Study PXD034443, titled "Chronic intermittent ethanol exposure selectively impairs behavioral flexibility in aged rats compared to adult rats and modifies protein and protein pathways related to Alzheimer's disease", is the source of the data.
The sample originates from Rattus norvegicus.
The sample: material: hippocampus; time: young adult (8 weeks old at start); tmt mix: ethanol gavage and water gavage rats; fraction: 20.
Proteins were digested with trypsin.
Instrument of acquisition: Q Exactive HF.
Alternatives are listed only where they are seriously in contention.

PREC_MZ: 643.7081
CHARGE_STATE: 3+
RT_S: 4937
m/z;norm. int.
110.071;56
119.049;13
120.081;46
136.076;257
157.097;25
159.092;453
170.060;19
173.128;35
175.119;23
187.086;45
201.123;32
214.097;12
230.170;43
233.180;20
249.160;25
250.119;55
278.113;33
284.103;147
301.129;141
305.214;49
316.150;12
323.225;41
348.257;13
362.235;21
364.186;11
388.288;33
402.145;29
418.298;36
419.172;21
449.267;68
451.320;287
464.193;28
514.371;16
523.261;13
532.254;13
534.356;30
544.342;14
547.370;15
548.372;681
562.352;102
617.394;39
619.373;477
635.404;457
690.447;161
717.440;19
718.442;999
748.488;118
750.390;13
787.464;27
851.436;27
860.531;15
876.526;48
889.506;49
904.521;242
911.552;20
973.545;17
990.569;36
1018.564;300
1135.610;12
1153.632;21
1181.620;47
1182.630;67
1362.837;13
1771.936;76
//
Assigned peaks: 451.320 = y1, 548.372 = y2, 635.404 = y3, 748.488 = y4, 911.552 = y5, 362.235 = b1, 449.267 = b2, 562.352 = b3, 619.373 = b4, 718.442 = b5, 904.521 = b6, 1018.564 = b7, 1181.620 = b8, 617.394 = y3-18, 544.342 = b3-18, 534.356 = a3, 690.447 = a5, 876.526 = a6, 990.569 = a7, 1153.632 = a8, 157.097 = int(GV), 173.128 = int(SI-28), 201.123 = int(SI), 250.119 = int(NY-28), 278.113 = int(NY), 301.129 = int(WN), 364.186 = int(YIS), 464.193 = int(WNY), 136.076 = imm(Y), 159.092 = imm(W), 305.214 = cleaved tag, 1182.630 = b8 M+1
Proposed peptide: [+304.2071]-GSIGVWNYISPK[+304.2071]
Conf.: 99%
Mods: a TMTpro tag on the N-terminus and a TMTpro tag on K12
Monoisotopic mass: 1928.1017 Da
Bonds covered: 11 of 11
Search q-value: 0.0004
Taxon: Rattus norvegicus
Order not fixed by the main ion series: none